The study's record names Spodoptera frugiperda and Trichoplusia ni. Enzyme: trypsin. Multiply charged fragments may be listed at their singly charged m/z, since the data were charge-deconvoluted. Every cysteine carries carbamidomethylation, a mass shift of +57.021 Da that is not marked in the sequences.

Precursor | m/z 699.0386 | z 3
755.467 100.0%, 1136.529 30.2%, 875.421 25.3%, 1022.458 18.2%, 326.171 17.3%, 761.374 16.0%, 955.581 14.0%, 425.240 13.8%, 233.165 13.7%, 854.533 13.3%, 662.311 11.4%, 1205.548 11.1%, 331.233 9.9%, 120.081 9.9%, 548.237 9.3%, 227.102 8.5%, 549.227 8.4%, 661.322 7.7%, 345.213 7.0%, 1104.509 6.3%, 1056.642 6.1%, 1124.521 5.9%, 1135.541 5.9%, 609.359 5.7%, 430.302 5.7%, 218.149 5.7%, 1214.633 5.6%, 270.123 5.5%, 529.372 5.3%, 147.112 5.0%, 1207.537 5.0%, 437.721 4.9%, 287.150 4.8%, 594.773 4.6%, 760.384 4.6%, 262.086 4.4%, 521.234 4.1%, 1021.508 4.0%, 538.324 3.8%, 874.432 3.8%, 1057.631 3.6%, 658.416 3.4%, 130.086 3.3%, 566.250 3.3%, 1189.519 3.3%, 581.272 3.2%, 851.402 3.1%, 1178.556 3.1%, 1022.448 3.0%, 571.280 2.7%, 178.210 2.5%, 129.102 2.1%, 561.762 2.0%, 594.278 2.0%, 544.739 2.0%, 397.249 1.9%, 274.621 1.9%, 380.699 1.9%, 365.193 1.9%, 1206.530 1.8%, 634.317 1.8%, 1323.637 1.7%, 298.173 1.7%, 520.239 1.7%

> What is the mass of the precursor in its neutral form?
2094.094 Da, where the mass equals 3 times (m/z − 1.00728).

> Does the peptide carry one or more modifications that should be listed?
Modified: yes (oxidation on M9).

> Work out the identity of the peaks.
147.112 y1 +K; 218.149 y2 +A; 331.233 y3 +L; 430.302 y4 +V; 529.372 y5 +V; 658.416 y6 +E; 755.467 y7 +P; 854.533 y8 +V; 955.581 y9 +T; 1056.642 y10 +T; 566.250 b5; 520.239 b9 2+; 129.102 y1-H2O; 130.086 y1-NH3; 548.237 b5-H2O; 549.227 b5-NH3; 274.621 b5-H2O 2+; 661.322 b6-H2O; 662.311 b6-NH3; 760.384 b7-H2O; 761.374 b7-NH3; 380.699 b7-H2O 2+; 874.432 b8-H2O; 875.421 b8-NH3; 437.721 b8-H2O 2+; 1022.448 b9-NH3; 561.762 b10-H2O 2+; 287.150 a2; 227.102 PE internal; 262.086 NM[Oxidation] internal; 326.171 VPE internal; 365.193 GGHL internal; 425.240 VPEV internal; 538.324 PEVVL internal; 609.359 PEVVLA internal

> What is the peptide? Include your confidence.
* QWGGHLVNM[Oxidation]TTVPEVVLAK	almost certain, 99%

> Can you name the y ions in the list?
y1, y2, y3, y4, y5, y6, y7, y8, y9 and y10.

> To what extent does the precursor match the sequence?
theoretical_mz=699.0383; error=+0.4 ppm.

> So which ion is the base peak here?
At m/z 755.467 the ion is y7, which denotes the last 7 residues (PEVVLAK), charge 1+.